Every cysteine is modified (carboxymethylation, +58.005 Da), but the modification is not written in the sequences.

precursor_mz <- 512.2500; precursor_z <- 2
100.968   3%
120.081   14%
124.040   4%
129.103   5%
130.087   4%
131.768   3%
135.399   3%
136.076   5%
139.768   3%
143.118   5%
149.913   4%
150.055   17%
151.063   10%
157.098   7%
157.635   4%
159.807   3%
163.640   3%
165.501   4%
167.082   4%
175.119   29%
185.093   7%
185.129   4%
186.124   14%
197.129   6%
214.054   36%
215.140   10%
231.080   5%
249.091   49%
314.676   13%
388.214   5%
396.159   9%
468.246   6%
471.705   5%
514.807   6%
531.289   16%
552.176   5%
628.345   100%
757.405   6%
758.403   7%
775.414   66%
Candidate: TM[Oxidation]FPGIADR
Match confidence: 98%
Lower-ranked matches: n/a
Formula: C44H70N12O14S; Precursor error: -0.1 ppm; Explained intensity: 64%; Cleavages seen: 4 of 8; Cleavage: one end was not made by the enzyme
Assigned peaks: 628.345 is y6, 775.414 is y7, 249.091 is b2, 175.119 is y1, 531.289 is y5, 120.081 is F immonium, 314.676 is y6++, 396.159 is b3, 185.093 is b2-CH4SO, 757.405 is y7-H2O, 388.214 is y7++, 231.080 is b2-H2O, 185.129 is int(IA)

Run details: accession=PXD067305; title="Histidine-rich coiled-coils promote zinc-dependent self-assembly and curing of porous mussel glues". The origin of the sample is Mytilus edulis. Gel bands reduced with DTT, alkylated with iodoacetic acid, trypsin digested; nano-LC on Acclaim PepMap C18, 3 h 2-35% acetonitrile gradient; Orbitrap Fusion, MS1 120,000 resolution, HCD MS2 at top speed. Enzymatic digestion was performed using trypsin. The mass spectrometer used for acquisition was Orbitrap Fusion.